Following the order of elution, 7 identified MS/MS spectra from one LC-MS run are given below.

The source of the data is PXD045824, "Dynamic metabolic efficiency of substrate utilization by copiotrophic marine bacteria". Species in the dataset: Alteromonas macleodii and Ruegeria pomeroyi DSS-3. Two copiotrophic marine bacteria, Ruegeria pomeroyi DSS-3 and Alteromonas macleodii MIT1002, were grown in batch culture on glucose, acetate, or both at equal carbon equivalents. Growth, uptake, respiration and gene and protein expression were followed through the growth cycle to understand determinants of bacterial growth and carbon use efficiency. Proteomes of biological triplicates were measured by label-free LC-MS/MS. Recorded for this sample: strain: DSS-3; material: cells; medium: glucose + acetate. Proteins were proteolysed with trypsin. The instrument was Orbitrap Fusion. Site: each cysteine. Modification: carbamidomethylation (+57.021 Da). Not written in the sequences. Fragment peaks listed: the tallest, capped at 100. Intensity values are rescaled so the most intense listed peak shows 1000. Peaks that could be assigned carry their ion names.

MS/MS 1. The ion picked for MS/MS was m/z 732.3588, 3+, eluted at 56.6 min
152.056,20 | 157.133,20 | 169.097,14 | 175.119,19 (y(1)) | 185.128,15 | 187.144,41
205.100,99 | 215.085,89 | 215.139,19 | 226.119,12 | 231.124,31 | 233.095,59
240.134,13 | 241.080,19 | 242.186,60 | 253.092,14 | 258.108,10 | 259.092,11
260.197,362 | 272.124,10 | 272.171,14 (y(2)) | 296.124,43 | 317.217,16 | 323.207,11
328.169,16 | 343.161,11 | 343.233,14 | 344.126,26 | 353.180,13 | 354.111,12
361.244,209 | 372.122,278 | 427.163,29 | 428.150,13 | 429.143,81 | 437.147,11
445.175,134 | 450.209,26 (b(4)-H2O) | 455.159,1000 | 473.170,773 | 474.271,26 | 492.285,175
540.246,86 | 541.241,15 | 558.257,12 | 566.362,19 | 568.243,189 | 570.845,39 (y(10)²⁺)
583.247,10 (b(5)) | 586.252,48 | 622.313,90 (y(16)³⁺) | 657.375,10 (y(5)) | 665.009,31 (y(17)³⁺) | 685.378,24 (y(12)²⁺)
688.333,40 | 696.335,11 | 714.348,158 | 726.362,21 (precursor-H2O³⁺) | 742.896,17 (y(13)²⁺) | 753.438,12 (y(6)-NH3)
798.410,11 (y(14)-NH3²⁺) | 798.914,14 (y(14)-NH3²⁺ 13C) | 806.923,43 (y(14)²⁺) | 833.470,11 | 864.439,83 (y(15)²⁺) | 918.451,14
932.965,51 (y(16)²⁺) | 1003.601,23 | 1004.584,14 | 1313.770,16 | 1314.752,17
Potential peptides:
#1 SDKHDQDNDASVLLQTRPR (confidence 0.90)
Calculated mass: 2194.0727 Da
Explained intensity: 10%
Bond coverage: 10 of 18
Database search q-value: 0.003
From protein: ATP-dependent Clp protease adapter protein ClpS (clpS, Q5LMA7)
Location: 9-27
Species: Ruegeria pomeroyi

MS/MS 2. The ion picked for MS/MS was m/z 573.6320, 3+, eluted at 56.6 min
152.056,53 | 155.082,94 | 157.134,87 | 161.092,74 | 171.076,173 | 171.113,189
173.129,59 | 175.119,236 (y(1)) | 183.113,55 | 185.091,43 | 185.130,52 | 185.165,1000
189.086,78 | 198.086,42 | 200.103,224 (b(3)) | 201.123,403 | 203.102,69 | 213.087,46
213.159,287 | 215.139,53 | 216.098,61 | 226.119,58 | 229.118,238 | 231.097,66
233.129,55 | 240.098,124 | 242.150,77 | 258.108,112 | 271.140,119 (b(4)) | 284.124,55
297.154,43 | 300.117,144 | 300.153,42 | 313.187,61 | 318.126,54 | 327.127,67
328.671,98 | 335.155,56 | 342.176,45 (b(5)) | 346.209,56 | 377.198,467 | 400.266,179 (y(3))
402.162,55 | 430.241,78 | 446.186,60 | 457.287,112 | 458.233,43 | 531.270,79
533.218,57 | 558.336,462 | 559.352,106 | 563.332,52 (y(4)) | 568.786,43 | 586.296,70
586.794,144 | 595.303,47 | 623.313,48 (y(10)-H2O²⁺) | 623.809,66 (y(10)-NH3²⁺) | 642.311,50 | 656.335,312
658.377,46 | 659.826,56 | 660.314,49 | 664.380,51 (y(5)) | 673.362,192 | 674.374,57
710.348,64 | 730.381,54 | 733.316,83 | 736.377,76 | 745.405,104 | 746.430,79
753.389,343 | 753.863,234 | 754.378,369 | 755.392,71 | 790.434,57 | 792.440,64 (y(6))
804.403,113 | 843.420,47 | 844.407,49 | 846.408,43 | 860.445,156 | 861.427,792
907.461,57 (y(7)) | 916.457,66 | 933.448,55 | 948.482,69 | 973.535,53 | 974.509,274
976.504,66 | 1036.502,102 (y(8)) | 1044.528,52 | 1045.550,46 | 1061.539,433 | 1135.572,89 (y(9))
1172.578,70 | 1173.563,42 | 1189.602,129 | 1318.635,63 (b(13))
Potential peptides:
#1 AGAAALQVEDQTYPKR isolated at M+1 (confidence 0.85)
Calculated mass: 1716.8795 Da
Explained intensity: 11%
Bond coverage: 11 of 15
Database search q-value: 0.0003
From protein: 2-methylisocitrate lyase (SPO1470, Q5LTE4)
Location: 99-114
Species: Ruegeria pomeroyi

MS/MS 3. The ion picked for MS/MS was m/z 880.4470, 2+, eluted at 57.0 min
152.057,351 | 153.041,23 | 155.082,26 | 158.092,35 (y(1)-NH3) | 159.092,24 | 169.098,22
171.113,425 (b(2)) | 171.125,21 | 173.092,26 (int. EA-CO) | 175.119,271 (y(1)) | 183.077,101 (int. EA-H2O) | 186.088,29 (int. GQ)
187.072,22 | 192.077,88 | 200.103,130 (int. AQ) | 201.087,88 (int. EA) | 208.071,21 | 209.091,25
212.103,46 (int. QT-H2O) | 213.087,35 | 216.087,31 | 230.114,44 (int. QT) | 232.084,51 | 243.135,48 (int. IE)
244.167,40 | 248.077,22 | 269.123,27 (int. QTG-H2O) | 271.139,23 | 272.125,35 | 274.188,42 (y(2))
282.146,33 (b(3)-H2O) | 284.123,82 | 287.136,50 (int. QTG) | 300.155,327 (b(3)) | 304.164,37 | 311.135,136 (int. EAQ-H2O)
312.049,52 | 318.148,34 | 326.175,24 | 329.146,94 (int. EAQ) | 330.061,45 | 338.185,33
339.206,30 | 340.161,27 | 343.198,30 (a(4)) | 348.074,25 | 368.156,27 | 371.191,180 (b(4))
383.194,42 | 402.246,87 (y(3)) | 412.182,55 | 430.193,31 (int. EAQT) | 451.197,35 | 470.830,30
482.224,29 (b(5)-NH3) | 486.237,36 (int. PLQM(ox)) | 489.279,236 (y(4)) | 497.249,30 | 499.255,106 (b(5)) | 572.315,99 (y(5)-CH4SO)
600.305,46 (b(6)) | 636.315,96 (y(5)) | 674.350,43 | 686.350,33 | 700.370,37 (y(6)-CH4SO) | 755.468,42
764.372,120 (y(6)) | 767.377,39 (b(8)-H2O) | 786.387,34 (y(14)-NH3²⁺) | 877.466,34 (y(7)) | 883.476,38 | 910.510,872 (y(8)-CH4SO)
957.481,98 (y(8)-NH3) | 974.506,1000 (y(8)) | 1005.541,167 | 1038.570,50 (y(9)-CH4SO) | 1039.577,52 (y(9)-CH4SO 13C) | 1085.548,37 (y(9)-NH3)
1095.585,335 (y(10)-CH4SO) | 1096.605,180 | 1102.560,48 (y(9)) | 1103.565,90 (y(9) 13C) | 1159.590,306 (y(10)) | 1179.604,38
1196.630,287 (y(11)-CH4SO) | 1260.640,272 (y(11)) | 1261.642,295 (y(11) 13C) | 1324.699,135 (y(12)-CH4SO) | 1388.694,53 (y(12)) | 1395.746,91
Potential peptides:
#1 GIEAQTGQPLQM(ox)SQVR isolated at M+1 (confidence 0.99)
Calculated mass: 1757.8730 Da
Explained intensity: 77%
Bond coverage: 14 of 15
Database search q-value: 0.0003
From protein: PpiC domain-containing protein (SPO2145, Q5LRI3)
Location: 62-77
Species: Ruegeria pomeroyi

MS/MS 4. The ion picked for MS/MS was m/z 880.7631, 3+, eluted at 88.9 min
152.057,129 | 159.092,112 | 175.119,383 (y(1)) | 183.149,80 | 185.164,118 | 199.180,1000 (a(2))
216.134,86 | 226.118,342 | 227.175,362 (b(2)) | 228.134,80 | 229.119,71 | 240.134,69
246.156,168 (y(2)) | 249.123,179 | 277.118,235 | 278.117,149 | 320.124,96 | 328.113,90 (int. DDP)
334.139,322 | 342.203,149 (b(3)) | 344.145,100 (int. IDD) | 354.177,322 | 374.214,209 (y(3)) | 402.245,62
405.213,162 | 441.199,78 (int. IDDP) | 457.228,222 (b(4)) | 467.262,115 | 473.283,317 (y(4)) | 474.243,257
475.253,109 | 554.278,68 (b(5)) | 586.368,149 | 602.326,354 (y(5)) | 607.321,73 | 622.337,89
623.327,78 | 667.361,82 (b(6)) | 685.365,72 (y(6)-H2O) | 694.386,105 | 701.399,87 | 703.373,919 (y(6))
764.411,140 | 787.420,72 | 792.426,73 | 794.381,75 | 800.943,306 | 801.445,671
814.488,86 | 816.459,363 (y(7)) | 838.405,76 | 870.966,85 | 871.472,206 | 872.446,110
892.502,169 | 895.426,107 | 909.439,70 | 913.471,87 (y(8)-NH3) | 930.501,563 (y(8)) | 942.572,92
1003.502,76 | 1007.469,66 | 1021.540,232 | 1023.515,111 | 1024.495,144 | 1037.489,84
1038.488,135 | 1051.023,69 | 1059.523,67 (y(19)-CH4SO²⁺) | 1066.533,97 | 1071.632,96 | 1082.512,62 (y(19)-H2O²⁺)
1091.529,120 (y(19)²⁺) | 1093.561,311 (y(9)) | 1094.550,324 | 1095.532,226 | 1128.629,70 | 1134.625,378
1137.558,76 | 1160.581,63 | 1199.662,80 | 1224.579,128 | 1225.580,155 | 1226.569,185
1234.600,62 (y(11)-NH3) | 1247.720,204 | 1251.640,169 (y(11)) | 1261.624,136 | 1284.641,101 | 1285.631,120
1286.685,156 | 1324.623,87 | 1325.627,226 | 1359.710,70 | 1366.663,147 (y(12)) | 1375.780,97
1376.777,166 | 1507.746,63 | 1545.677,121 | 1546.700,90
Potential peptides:
#1 LIDDPLSKM(ox)NEDGTYNLTEVQAR isolated at M+2 (confidence 0.99)
Calculated mass: 2637.2592 Da
Explained intensity: 38%
Bond coverage: 16 of 22
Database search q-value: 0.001
From protein: DNA gyrase subunit A (gyrA, Q5LRS4)
Location: 440-462
Species: Ruegeria pomeroyi

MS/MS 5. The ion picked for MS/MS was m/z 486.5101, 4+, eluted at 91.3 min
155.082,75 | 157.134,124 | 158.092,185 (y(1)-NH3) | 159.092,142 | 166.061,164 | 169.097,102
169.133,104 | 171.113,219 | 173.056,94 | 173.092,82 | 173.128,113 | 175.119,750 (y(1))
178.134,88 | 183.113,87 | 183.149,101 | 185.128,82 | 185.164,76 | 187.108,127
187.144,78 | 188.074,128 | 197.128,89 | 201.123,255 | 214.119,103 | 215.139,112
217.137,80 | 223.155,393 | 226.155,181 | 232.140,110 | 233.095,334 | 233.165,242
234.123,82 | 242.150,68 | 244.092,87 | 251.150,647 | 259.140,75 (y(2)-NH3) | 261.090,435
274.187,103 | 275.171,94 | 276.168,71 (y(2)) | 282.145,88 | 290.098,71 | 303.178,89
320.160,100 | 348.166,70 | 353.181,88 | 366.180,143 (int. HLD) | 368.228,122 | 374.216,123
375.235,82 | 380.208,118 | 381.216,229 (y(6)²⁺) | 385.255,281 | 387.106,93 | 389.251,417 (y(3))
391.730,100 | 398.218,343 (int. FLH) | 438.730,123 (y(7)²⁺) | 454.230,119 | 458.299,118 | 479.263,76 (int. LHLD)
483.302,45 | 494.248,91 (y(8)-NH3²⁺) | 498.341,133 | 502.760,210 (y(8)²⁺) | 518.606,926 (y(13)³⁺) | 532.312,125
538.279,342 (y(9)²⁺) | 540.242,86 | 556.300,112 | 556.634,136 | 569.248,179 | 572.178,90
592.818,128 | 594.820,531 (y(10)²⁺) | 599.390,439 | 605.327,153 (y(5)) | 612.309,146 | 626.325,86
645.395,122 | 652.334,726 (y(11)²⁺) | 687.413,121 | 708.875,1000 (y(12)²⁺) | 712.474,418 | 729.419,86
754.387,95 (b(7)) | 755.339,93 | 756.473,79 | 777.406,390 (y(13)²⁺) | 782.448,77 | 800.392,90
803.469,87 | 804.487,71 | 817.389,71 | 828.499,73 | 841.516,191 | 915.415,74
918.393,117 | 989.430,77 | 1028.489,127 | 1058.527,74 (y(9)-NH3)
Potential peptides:
#1 GAFLHLDIAQDRTDLTR isolated at M+1 (confidence 0.99)
Calculated mass: 1941.0068 Da
Explained intensity: 39%
Bond coverage: 12 of 16
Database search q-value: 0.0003
From protein: Xylulose kinase (xylB, Q5LV47)
Location: 347-363
Species: Ruegeria pomeroyi

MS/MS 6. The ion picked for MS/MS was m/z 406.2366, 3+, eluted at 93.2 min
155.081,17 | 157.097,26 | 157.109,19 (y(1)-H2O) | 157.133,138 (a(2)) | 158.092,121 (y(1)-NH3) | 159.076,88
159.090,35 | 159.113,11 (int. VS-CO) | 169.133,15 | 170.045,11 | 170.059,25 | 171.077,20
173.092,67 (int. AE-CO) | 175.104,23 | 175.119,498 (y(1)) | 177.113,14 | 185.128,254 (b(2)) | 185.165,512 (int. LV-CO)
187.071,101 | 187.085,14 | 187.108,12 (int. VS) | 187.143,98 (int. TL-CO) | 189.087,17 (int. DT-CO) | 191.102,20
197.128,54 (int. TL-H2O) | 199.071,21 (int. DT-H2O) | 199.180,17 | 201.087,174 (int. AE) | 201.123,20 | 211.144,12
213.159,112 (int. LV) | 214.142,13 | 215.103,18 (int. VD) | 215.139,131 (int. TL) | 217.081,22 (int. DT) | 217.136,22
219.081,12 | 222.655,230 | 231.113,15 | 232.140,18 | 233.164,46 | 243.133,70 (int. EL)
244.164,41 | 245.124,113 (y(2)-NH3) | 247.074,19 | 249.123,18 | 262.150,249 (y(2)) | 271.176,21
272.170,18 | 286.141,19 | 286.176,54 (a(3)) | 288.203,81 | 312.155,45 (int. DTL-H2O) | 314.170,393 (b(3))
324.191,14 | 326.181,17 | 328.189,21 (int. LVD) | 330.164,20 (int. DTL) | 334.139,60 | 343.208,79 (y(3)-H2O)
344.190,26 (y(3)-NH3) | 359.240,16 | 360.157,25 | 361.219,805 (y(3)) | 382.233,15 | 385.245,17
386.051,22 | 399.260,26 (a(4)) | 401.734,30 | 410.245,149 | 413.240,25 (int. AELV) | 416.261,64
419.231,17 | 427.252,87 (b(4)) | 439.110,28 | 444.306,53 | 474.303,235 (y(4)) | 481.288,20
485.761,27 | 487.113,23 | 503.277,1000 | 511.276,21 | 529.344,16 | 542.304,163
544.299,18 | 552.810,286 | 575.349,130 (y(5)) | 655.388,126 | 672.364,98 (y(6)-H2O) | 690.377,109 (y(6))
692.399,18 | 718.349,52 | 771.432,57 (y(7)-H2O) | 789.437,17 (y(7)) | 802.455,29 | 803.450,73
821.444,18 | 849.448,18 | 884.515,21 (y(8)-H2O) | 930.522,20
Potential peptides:
#1 IAELVDTLVSR isolated at M+1 (confidence 0.99)
Calculated mass: 1214.6871 Da
Explained intensity: 59%
Bond coverage: 9 of 10
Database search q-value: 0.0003
From protein: Manganese ABC transporter, periplasmic protein (sitA, Q5LN46)
Location: 224-234
Species: Ruegeria pomeroyi

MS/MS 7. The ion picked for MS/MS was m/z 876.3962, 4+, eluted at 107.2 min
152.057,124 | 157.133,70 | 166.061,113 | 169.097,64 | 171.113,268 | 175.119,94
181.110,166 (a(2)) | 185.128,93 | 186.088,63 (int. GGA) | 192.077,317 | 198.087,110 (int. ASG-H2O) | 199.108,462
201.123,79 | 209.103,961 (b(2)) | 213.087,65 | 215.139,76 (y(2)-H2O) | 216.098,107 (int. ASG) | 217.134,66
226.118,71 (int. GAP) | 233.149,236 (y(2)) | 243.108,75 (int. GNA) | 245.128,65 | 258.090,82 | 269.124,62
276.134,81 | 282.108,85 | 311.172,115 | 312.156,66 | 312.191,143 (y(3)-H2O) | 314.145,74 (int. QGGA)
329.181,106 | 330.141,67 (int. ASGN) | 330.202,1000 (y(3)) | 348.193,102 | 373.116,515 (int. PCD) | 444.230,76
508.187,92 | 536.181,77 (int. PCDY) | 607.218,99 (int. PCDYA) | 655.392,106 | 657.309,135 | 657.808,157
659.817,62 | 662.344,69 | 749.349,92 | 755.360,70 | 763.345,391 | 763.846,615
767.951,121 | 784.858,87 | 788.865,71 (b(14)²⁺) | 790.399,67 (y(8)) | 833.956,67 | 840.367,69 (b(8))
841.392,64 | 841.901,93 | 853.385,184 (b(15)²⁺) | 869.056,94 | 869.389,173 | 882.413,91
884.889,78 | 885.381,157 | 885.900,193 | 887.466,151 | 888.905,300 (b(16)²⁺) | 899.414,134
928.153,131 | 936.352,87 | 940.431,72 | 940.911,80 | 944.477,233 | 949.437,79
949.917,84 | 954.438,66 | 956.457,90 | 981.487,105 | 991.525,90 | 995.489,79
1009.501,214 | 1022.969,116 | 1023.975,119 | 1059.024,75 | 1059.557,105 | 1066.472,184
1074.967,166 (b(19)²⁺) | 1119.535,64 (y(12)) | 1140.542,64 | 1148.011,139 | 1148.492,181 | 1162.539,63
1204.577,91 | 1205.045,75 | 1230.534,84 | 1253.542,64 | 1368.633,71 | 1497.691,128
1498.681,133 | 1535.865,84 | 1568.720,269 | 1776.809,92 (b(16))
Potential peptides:
#1 AHPFTGNDLHLNMQEAPCDYASGNAFQGGAPTI isolated at M+1 (confidence 0.90)
Calculated mass: 3500.5514 Da
Explained intensity: 34%
Bond coverage: 10 of 32
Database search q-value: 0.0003
From protein: Mandelate racemase/muconate lactonizing enzyme family protein (SPOA0428, Q5LKF3)
Location: 376-408
Species: Ruegeria pomeroyi